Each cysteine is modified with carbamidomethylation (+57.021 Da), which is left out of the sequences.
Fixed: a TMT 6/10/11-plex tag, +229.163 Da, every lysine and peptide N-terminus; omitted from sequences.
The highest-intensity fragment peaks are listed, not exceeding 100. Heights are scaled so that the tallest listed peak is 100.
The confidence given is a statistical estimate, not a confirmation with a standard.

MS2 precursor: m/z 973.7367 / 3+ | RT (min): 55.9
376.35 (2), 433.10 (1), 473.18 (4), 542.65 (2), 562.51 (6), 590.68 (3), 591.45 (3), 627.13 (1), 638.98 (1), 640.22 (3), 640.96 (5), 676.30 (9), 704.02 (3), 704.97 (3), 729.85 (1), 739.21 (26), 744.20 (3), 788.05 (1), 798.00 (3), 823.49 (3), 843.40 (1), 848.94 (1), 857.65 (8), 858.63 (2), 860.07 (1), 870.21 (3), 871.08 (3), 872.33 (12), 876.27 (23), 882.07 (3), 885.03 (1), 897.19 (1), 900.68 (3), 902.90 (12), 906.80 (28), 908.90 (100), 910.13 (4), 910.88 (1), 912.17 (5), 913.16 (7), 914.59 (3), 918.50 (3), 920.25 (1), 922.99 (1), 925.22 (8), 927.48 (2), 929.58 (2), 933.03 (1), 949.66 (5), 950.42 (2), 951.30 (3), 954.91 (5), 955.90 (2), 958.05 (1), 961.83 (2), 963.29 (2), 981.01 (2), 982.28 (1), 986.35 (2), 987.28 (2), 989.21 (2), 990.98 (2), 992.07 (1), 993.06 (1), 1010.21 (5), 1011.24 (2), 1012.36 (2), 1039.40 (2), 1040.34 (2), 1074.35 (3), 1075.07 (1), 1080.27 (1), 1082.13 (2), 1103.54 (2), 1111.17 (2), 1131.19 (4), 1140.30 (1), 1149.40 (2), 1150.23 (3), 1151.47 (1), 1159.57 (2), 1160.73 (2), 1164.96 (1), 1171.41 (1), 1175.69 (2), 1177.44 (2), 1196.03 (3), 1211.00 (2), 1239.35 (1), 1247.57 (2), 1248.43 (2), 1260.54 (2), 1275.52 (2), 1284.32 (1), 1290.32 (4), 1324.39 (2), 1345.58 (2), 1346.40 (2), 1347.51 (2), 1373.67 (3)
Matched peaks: 590.68 b9++, 640.22 b10++, 676.30 b11++, 739.21 b13-H3PO4++, 744.20 y6-H3PO4+, 870.21 y15++, 872.33 b15++, 906.80 b16-H3PO4++, 912.17 y8-H3PO4+, 913.16 y7+, 918.50 y17-H3PO4++, 954.91 b17-H3PO4++, 1010.21 y8+, 1011.24 y8+ M+1, 1040.34 y19-H3PO4++, 1150.23 y10-H3PO4+, 1248.43 y10+
Best hit: VLENGEDHGVAGS[Phospho]PAS[Phospho]PAS[Phospho]IEEER
Match probability: 95%
PTMs: phosphorylation on S13, phosphorylation on S16 and phosphorylation on S19
Calculated mass: 2918.1976 Da
Error: -3.2 ppm
Explained intensity: 28%
Protein's organism: Homo sapiens

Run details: Sample source (organism): Homo sapiens. Sample conditions: strain: HEK293T; material: cells; extract: phosphopeptide enrichment (Fe-NTA); fraction: 2. Protease: trypsin. Instrument: Orbitrap Fusion Lumos; fragmentation: CID. Fragment m/z values are accurate only to about 0.5.